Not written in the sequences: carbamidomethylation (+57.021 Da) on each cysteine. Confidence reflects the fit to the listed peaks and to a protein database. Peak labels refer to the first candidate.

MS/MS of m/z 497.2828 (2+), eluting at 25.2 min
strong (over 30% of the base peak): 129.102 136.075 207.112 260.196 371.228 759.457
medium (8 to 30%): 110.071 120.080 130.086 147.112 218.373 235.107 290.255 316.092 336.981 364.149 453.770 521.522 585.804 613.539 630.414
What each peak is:
* 120.08 = imm(F)
* 129.10 = y1-H2O
* 130.09 = y1-NH3
* 147.11 = y1
* 207.11 = a2
* 235.11 = b2
* 260.20 = y2
* 364.15 = b3
* 371.23 = y3-H2O
* 453.77 = y7^2+
* 630.41 = y5
* 759.46 = y6
Candidate sequences:
1) SFEIKELK (99%)
Mods: none
Theoretical neutral mass: 992.5542 Da
Precursor error: -3.2 ppm
Share of listed intensity explained: 78%
Bond coverage: 5 of 7
Protein match: Acyltransferase family protein (MSMEG_6409, A0R634)

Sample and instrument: Species sampled: Mycolicibacterium smegmatis. Conditions of this sample: material: cells; genotype: wild type (untagged); time: stationary phase (24 h); medium: Middlebrook 7H9 with 0.2% glycerol and 0.05% Tween 80; extract: anti-FLAG immunoprecipitation eluate. The digest was prepared with trypsin. Which instrument and fragmentation? Orbitrap Fusion Lumos and HCD.